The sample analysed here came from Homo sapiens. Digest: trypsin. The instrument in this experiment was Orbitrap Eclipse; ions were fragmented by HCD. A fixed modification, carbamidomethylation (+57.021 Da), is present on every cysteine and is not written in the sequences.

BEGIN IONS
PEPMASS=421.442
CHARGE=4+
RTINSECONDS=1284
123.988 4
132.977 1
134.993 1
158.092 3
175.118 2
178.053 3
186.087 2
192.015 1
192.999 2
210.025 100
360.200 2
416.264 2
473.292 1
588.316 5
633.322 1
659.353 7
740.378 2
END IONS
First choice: HRPCTCTHCIGQR - 90%
Intensity explained: 7%
Cleavages seen: 4 of 12
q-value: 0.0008
Source protein: CMP-N-acetylneuraminate-beta-galactosamide-alpha-2,3-sialyltransferase 1 (ST3GAL1, Q11201)
Protein positions: 56-68
Protein's organism: Homo sapiens
Residues whose order the peaks leave open: H1-H8, G11-Q12
Interpreted peaks:
- 158.09: y1-NH3
- 175.12: y1
- 360.20: y3
- 473.29: y4
- 633.32: y5